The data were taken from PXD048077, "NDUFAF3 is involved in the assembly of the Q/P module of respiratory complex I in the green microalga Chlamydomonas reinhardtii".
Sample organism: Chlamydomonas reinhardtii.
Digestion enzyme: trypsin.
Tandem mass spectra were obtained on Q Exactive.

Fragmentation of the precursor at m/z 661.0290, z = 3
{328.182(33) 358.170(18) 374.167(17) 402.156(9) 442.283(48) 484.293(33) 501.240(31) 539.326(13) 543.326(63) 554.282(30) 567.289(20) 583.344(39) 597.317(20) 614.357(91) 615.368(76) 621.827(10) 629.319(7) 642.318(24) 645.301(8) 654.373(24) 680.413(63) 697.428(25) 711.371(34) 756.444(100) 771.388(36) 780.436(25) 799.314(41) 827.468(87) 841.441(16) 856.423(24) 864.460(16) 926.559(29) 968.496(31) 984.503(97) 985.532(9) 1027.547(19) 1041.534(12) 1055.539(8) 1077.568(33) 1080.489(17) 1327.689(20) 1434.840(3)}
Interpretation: LADVLAAADSGAVAAAATPAVR
Probability: 90%
Alternative assignments: nothing close
Modifications: none | Chemical formula: C85H145N25O29 | Theoretical neutral mass: 1980.0640 Da | Mass error: +0.6 ppm | Observed mass: 1980.065 Da | Residues whose order the peaks leave open: L1-A6, A8-G11, P19-R22
Peak identities:
442.283  y4
543.326  y5
614.357  y6
756.444  y8
827.468  y9
926.559  y10
1327.689  y15
583.344  b6
654.373  b7
984.503  b11
1055.539  b12
1027.547  a12